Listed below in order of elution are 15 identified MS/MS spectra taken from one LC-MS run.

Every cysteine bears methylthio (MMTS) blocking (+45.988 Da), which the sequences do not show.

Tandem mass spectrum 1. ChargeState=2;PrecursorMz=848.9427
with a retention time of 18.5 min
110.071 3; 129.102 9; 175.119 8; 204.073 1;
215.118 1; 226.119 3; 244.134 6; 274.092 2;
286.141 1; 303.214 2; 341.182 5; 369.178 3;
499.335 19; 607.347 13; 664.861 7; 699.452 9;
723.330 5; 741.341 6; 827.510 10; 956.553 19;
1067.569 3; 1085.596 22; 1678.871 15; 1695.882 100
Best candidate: (pyro)-QSAVDKEEQSLPVKR (99%)
Labelled peaks: 175.119 [y1] | 286.141 [int. AVD] | 303.214 [y2] | 341.182 [a4] | 369.178 [b4] | 499.335 [y4] | 607.347 [y10++] | 664.861 [y11++] | 699.452 [y6] | 723.330 [b7-H2O] | 741.341 [b7] | 827.510 [y7] | 956.553 [y8] | 1085.596 [y9]

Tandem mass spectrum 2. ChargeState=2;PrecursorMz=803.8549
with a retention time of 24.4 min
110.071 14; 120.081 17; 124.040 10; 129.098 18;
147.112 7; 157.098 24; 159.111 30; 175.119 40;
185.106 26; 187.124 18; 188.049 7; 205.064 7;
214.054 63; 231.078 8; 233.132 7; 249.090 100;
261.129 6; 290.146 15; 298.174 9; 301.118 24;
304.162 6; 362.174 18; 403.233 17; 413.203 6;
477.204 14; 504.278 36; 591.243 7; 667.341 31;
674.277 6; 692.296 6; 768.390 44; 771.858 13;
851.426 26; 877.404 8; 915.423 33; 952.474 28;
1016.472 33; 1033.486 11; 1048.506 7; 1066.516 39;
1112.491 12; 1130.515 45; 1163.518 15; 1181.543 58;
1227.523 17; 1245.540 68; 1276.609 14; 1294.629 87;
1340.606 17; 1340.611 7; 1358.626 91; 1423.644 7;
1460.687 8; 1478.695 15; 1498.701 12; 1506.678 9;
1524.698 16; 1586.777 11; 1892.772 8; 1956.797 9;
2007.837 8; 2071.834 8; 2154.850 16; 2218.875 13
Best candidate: TM(ox)LDNTM(ox)TYTLDR (99%)
Labelled peaks: 175.119 [y1] | 231.078 [b2-H2O] | 249.090 [b2] | 290.146 [y2] | 298.174 [b3-CH4SO] | 362.174 [b3] | 403.233 [y3] | 413.203 [b4-CH4SO] | 477.204 [b4] | 504.278 [y4] | 591.243 [b5] | 667.341 [y5] | 674.277 [b6-H2O] | 692.296 [b6] | 768.390 [y6] | 771.858 [parent-CH4SO++] | 851.426 [y7-CH4SO] | 915.423 [y7] | 952.474 [y8-CH4SO] | 1016.472 [y8] | 1066.516 [y9-CH4SO] | 1130.515 [y9] | 1181.543 [y10-CH4SO] | 1227.523 [y10-H2O] | 1245.540 [y10] | 1294.629 [y11-CH4SO] | 1340.611 [y11-H2O] | 1358.626 [y11]

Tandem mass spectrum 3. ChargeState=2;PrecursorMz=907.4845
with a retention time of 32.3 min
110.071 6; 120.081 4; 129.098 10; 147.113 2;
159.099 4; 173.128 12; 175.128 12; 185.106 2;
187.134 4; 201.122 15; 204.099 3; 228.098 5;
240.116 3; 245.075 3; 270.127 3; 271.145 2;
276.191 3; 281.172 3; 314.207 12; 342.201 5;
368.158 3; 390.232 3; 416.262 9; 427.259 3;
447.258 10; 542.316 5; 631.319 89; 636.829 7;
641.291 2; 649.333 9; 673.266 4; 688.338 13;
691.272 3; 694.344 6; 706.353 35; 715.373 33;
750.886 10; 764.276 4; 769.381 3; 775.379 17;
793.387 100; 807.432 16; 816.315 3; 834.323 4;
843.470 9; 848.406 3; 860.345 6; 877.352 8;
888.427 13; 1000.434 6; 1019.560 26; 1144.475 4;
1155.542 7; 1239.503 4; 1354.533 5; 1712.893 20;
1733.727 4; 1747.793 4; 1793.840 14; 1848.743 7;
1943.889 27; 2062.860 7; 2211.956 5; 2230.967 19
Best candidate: TVLLDVDNTKPSDLQR (99%)
Labelled peaks: 173.128 [a2] | 201.122 [b2] | 314.207 [b3] | 342.201 [int. LLD] | 416.262 [y3] | 542.316 [b5] | 636.829 [y11++] | 694.344 [y12++] | 715.373 [y6] | 750.886 [y13++] | 807.432 [y14++] | 843.470 [y7] | 1712.893 [y15]

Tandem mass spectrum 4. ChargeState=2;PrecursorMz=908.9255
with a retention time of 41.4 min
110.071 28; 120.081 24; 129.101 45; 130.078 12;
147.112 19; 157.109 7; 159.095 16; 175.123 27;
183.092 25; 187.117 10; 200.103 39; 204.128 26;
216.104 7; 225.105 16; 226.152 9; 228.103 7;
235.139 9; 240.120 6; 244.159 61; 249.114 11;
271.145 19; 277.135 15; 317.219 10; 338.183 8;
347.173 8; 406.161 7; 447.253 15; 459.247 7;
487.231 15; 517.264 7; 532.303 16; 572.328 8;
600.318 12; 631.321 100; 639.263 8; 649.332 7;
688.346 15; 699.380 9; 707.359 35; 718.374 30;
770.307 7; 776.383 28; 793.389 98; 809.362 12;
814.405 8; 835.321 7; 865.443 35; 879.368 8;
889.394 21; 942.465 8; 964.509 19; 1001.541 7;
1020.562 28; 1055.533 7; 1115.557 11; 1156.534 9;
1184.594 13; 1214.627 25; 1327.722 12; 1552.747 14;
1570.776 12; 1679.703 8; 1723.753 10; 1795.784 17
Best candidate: AQFEETM(ox)VFGESQIGK (99%)
Labelled peaks: 120.081 [immonium F] | 129.101 [y1-H2O] | 147.112 [y1] | 200.103 [b2] | 317.219 [y3] | 347.173 [b3] | 532.303 [y5] | 718.374 [y7] | 835.321 [b7-H2O] | 865.443 [y8] | 964.509 [y9]
Apparently also in the isolation window: YVSHIVDQLEIASDPK, charge 2, m/z 907.47; its peaks: 487.231 [b4] | 517.264 [y5] | 600.318 [b5] | 699.380 [b6] | 814.405 [b7] | 942.465 [b8] | 1115.557 [y10] | 1184.594 [b10] | 1214.627 [y11] | 1570.776 [b14]

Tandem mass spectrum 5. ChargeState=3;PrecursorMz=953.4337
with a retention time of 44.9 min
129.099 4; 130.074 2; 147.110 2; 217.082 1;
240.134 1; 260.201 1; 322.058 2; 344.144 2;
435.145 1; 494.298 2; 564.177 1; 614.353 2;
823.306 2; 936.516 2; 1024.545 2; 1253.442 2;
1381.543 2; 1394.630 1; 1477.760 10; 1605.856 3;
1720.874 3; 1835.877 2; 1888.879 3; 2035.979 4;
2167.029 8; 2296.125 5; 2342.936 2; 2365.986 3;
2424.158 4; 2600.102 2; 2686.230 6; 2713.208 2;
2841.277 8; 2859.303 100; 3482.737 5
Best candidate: GDCIEKMEADDKPQDLSEKADSFIK (99%)
Labelled peaks: 260.201 [y2] | 322.058 [b3] | 435.145 [b4] | 494.298 [y4] | 564.177 [b5] | 823.306 [b7] | 1024.545 [y9] | 1253.442 [b11] | 1381.543 [b12] | 1477.760 [y13] | 1605.856 [y14] | 1720.874 [y15] | 1835.877 [y16] | 2035.979 [y18] | 2167.029 [y19] | 2424.158 [y21] | 2686.230 [y23]

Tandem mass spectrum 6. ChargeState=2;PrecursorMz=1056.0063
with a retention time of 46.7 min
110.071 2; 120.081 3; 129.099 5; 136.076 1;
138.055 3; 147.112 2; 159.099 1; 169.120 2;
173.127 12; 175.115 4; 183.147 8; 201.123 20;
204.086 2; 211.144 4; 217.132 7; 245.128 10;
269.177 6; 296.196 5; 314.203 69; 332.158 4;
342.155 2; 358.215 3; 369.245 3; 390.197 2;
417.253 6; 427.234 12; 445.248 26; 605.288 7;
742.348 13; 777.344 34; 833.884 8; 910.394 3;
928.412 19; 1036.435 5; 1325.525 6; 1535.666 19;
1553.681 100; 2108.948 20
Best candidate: SIIMLPIGGADDGEHSQNEK (90%)
Labelled peaks: 110.071 [immonium H] | 147.112 [y1] | 173.127 [a2] | 183.147 [int. LP-CO] | 201.123 [b2] | 211.144 [int. LP] | 296.196 [b3-H2O] | 314.203 [b3] | 358.215 [int. IIM] | 390.197 [y3] | 417.253 [a4] | 427.234 [b4-H2O] | 445.248 [b4] | 605.288 [y5] | 742.348 [y6] | 777.344 [y15++] | 833.884 [y16++] | 910.394 [y8-H2O] | 928.412 [y8] | 1325.525 [y13-H2O] | 1535.666 [y15-H2O] | 1553.681 [y15]

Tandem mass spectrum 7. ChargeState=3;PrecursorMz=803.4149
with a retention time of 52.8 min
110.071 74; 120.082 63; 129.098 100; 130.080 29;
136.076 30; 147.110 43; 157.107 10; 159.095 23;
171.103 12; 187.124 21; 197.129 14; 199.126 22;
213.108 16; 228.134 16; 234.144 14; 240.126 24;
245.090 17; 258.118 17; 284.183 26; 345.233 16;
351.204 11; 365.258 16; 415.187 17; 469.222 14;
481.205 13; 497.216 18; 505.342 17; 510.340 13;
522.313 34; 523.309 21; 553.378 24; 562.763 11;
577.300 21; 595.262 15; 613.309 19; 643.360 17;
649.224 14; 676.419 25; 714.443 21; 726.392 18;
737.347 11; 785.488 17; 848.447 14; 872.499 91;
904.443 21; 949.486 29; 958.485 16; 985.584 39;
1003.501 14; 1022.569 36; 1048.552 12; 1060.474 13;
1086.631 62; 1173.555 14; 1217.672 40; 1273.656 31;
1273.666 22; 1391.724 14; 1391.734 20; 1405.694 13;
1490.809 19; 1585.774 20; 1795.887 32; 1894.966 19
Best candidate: QKTTM(ox)TNEQLMTISAGFHLLK (90%)
Labelled peaks: 110.071 [immonium H] | 120.082 [immonium F] | 510.340 [y4] | 872.499 [y8] | 985.584 [y9] | 1060.474 [b9-H2O] | 1086.631 [y10] | 1173.555 [b10-H2O] | 1217.672 [y11]

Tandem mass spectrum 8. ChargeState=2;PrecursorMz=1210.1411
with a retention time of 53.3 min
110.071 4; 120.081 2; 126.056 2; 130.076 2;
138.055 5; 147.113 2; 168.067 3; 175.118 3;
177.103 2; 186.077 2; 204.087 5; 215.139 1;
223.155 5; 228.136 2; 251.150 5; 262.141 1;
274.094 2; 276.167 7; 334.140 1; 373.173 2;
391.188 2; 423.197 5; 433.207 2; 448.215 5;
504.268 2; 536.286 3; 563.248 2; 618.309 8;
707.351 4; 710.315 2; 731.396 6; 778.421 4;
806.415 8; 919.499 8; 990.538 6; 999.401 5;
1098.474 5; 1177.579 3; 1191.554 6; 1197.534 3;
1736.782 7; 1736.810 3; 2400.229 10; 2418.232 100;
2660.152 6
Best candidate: HIGDLGNVIAGDDKVAIINIEDK (99%)
Labelled peaks: 110.071 [immonium H] | 147.113 [y1] | 223.155 [a2] | 251.150 [b2] | 262.141 [y2] | 373.173 [y3-H2O] | 391.188 [y3] | 423.197 [b4] | 504.268 [y4] | 536.286 [b5] | 618.309 [y5] | 707.351 [b7] | 731.396 [y6] | 778.421 [a8] | 806.415 [b8] | 919.499 [b9] | 990.538 [b10]

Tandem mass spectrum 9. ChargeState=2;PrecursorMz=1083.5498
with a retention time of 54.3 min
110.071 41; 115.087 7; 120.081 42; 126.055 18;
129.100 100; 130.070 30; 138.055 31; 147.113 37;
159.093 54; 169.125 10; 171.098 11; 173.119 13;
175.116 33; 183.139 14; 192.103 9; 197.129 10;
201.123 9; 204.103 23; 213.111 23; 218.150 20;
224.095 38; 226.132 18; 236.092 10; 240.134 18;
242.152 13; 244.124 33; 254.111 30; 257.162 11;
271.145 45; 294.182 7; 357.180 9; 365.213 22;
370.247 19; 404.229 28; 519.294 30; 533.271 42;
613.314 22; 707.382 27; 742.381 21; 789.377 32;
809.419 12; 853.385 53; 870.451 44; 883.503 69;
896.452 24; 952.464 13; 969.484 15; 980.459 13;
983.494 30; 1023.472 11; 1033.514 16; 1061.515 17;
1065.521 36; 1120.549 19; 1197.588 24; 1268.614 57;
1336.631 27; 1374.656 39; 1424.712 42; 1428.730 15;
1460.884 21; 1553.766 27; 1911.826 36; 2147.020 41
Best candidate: KQINEEGVADVSSYIEWAK (90%)
Labelled peaks: 147.113 [y1] | 159.093 [immonium W] | 201.123 [y2-NH3] | 218.150 [y2] | 240.134 [b2-NH3] | 257.162 [b2] | 357.180 [int. INE] | 370.247 [b3] | 404.229 [y3] | 533.271 [y4] | 742.381 [b6] | 809.419 [y6] | 896.452 [y7] | 952.464 [b9-NH3] | 969.484 [b9] | 983.494 [y8] | 1065.521 [y9-NH3] | 1197.588 [y10] | 1268.614 [y11] | 1424.712 [y13] | 1553.766 [y14]

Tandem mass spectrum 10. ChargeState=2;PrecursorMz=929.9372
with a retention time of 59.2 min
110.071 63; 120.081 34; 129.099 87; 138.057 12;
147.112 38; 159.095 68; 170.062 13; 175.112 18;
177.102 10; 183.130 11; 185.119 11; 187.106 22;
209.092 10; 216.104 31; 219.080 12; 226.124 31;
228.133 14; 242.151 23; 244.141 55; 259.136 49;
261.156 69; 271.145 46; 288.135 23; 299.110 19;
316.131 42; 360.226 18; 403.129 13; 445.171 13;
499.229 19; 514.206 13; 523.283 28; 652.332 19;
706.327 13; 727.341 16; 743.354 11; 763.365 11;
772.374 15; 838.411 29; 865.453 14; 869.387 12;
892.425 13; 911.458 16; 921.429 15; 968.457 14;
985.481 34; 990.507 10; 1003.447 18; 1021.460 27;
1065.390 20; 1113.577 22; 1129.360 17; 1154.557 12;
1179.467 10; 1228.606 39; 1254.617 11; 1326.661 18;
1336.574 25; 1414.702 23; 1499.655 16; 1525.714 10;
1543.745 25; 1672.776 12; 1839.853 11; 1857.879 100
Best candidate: WEESVDKFWEYVNK (99%)
Labelled peaks: 120.081 [immonium F] | 147.112 [y1] | 261.156 [y2] | 288.135 [a2] | 316.131 [b2] | 360.226 [y3] | 445.171 [b3] | 523.283 [y4] | 652.332 [y5] | 763.365 [y12-H2O++] | 772.374 [y12++] | 838.411 [y6] | 921.429 [parent-NH3++] | 968.457 [y7-NH3] | 985.481 [y7] | 1003.447 [b8-H2O] | 1021.460 [b8] | 1113.577 [y8] | 1228.606 [y9] | 1336.574 [b10] | 1414.702 [y11] | 1499.655 [b11] | 1525.714 [y12-H2O] | 1543.745 [y12] | 1672.776 [y13]

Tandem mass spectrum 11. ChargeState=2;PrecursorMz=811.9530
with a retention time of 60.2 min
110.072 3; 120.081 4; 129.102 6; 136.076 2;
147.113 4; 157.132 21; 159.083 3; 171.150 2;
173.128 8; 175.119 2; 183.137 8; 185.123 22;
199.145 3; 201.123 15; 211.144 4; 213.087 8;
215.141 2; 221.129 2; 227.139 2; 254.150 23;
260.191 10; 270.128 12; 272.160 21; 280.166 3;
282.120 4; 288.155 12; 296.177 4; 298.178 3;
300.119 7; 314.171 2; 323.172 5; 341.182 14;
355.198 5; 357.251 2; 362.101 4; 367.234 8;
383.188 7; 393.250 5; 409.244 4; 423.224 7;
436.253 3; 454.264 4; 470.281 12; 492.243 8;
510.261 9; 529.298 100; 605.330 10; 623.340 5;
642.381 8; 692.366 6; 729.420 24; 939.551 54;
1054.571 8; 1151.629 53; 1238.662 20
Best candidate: ALSLSPDPISIPGDLK (99%)
Labelled peaks: 129.102 [y1-H2O] | 147.113 [y1] | 157.132 [a2] | 173.128 [int. LS-CO] | 201.123 [int. LS] | 211.144 [int. PI] | 213.087 [int. PD] | 254.150 [b3-H2O] | 272.160 [b3] | 280.166 [int. LSP-H2O] | 288.155 [int. SLS] | 298.178 [int. LSP] | 300.119 [int. SPD] | 355.198 [int. SIPG] | 367.234 [b4-H2O] | 423.224 [int. PDPI] | 454.264 [b5-H2O] | 470.281 [y9++] | 529.298 [y5] | 623.340 [int. PDPISI] | 642.381 [y6] | 729.420 [y7] | 939.551 [y9] | 1054.571 [y10] | 1151.629 [y11] | 1238.662 [y12]

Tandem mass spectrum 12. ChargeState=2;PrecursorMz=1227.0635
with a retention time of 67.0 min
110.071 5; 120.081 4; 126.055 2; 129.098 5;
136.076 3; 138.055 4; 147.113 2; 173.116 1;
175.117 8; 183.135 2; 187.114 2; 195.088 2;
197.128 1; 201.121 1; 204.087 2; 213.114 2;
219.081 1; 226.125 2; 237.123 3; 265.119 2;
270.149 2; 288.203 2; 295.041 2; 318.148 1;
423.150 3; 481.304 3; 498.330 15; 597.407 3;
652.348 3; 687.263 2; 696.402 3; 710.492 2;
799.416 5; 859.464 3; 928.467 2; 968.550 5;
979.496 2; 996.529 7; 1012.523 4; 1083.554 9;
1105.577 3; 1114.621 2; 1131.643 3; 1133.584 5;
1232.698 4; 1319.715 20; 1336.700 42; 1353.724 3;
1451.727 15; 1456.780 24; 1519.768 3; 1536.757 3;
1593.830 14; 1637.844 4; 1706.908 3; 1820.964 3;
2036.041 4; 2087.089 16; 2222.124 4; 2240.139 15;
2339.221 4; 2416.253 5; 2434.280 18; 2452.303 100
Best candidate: TYSGYDESVDPGVANVFSTAAFR (90%)
Labelled peaks: 120.081 [immonium F] | 136.076 [immonium Y] | 175.117 [y1] | 237.123 [a2] | 265.119 [b2] | 423.150 [int. SGYD] | 652.348 [y6] | 687.263 [b6] | 799.416 [y7] | 1012.523 [y9] | 1083.554 [y10] | 1336.700 [y13] | 1451.727 [y14] | 1637.844 [y16]

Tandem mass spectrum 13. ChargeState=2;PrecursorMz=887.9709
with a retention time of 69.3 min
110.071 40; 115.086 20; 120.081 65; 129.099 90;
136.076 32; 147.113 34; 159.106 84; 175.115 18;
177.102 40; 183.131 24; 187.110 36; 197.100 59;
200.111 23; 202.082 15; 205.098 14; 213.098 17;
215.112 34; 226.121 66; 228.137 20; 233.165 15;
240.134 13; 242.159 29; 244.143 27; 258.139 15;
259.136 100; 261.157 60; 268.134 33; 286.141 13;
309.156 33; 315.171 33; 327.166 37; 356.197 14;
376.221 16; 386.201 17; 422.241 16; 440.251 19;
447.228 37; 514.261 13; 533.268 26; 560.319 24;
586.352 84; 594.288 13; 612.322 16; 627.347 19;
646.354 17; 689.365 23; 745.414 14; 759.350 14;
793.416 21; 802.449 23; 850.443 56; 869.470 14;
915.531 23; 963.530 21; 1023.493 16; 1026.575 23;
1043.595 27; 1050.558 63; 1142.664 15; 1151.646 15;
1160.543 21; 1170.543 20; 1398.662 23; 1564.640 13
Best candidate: (ac)-ATAPQTLSLGFINSANK (99%)
Labelled peaks: 120.081 [immonium F] | 147.113 [y1] | 187.110 [a2] | 261.157 [y2] | 268.134 [b3-H2O] | 286.141 [b3] | 309.156 [int. PQT-H2O] | 315.171 [y3-NH3] | 327.166 [int. PQT] | 386.201 [int. INSA] | 440.251 [int. PQTL] | 533.268 [y5] | 594.288 [b6-H2O] | 646.354 [y6] | 745.414 [y14++] | 793.416 [y7] | 850.443 [y8] | 963.530 [y9] | 1050.558 [y10]

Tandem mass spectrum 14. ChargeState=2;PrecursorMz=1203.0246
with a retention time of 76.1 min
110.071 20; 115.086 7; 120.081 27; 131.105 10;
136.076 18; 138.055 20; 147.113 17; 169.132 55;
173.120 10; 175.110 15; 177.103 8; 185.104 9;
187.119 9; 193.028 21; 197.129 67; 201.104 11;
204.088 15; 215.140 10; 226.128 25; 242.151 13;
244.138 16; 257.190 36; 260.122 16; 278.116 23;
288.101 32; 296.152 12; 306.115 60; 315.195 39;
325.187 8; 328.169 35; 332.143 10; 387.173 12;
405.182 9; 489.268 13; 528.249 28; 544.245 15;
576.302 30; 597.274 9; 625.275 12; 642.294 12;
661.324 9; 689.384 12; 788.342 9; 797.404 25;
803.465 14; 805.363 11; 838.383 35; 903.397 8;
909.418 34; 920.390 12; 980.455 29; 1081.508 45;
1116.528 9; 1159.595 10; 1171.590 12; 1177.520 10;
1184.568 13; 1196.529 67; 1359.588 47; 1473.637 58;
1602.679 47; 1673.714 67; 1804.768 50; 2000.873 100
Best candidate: CGLVPVM(ox)AENYDAAACLSSSPAK (90%)
Labelled peaks: 136.076 [immonium Y] | 147.113 [y1] | 489.268 [y5] | 576.302 [y6] | 689.384 [y7] | 838.383 [y8] | 909.418 [y9] | 980.455 [y10]

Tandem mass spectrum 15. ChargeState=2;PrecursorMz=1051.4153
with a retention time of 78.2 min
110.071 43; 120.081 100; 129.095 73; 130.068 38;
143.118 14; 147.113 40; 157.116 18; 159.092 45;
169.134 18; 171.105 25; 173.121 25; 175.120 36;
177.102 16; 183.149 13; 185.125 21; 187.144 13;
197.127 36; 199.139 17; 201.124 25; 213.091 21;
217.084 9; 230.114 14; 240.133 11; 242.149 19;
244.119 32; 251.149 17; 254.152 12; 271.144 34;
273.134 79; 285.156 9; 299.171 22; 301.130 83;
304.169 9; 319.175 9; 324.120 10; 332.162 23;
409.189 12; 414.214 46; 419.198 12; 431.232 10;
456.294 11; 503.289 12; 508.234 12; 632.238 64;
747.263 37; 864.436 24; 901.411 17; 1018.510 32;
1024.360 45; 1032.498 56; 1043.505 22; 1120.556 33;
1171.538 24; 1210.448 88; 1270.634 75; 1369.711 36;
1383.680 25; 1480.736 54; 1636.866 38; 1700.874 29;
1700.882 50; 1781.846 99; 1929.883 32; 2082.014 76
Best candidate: NWLTDFDWNYDGNHCR (99%)
Labelled peaks: 110.071 [immonium H] | 120.081 [immonium F] | 159.092 [immonium W] | 175.120 [y1] | 273.134 [a2] | 301.130 [b2] | 324.120 [y2] | 414.214 [b3] | 632.238 [y5] | 747.263 [y6] | 1024.360 [y8] | 1210.448 [y9]

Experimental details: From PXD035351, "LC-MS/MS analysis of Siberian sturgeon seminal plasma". The sample under study is from Acipenser baerii. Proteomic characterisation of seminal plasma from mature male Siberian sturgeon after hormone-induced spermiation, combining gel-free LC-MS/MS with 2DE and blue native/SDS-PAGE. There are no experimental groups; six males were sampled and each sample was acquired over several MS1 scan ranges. Seminal plasma by double centrifugation, 3 kDa concentration; TCEP reduction, MMTS alkylation, trypsin digestion, HLB desalting; Evosep One with C18 column, Orbitrap Exploris 480 DDA HCD, four MS1 ranges (350-600, 600-800, 800-1400, 350-1400 m/z). Sample conditions: material: seminal plasma; treatment: LH-RH injection. The sample was digested using trypsin. Instrument = Orbitrap Exploris 480.